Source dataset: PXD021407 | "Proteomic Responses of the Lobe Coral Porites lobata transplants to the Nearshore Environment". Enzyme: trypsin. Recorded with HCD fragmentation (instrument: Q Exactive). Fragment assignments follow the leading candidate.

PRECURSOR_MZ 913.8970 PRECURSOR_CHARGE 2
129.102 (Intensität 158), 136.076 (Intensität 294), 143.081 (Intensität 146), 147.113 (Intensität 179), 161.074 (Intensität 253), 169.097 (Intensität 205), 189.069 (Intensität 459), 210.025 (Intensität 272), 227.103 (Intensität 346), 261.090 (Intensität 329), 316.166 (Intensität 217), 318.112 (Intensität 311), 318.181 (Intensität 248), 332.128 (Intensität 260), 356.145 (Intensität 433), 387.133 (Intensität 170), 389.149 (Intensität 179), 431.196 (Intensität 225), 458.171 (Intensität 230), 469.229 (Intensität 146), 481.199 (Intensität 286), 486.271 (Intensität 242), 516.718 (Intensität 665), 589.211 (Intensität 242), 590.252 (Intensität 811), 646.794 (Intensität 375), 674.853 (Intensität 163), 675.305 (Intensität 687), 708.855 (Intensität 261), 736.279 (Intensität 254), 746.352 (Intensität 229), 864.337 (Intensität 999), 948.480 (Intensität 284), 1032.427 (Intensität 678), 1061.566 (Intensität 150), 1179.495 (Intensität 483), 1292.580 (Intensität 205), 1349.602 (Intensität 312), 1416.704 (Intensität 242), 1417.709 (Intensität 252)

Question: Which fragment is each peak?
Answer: int PAF at 316.166; int GME at 318.112; int FLG at 318.181; int EAM at 332.128; b3 at 387.133; int GMEA at 389.149; int LGME at 431.196; b4 at 458.171; int PAFLG at 486.271; b5 at 589.211; b6 at 736.279; b7 at 864.337; b9 at 1032.427; b10 at 1179.495; b11 at 1292.580; b12 at 1349.602

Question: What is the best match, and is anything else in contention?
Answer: C[Carbamidomethyl]PEAMFQPAFLGMEAAG (95%)